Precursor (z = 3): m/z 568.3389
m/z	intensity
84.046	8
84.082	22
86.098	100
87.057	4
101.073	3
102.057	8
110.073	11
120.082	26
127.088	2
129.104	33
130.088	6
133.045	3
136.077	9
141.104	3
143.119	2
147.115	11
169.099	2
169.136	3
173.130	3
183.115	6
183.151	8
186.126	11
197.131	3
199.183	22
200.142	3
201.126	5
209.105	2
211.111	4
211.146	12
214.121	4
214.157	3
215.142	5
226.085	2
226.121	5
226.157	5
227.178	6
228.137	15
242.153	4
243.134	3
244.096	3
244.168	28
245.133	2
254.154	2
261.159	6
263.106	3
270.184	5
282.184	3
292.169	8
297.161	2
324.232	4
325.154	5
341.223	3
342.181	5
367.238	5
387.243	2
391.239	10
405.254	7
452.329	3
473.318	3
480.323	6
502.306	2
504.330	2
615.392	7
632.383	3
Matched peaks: [(84.046, "Imm-E-H2O"), (84.082, "Imm-K-NH3"), (86.098, "Imm-L/I"), (87.057, "Imm-N"), (101.073, "Imm-Q"), (102.057, "Imm-E"), (120.082, "Imm-F"), (129.104, "y1-H2O"), (130.088, "y1-NH3"), (136.077, "Imm-Y"), (147.115, "y1"), (183.151, "int(IP-CO)"), (186.126, "int(NV-CO)"), (199.183, "int(LI-CO)"), (200.142, "int(VQ-CO)"), (211.146, "int(IP)"), (214.121, "int(NV)"), (214.157, "int(QI-CO)"), (215.142, "int(IE-CO)"), (226.085, "int(EN-H2O)"), (226.157, "y2-H2O"), (227.178, "int(LI)"), (228.137, "int(VQ)"), (242.153, "int(QI)"), (243.134, "int(IE)"), (244.096, "int(EN)"), (244.168, "y2"), (245.133, "int(FP)"), (261.159, "int(IF)"), (292.169, "b2"), (324.232, "int(IPL)"), (341.223, "int(VQI)"), (342.181, "int(NVQ)"), (387.243, "b3-H2O"), (391.239, "y3"), (405.254, "b3"), (452.329, "int(KIPL)"), (502.306, "b4"), (615.392, "b5"), (632.383, "y5")]
Top hit: YKIPLIENVQIFPK at M+1
ID confidence: 60%
Alternative assignments: YKIPLIEN(+0.98)VQIFPK, probability 25%

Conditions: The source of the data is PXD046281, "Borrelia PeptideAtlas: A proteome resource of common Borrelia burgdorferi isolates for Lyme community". The material is from Borreliella burgdorferi. Experimental condition: strain: B31; time: stationary phase; method: Q Exactive.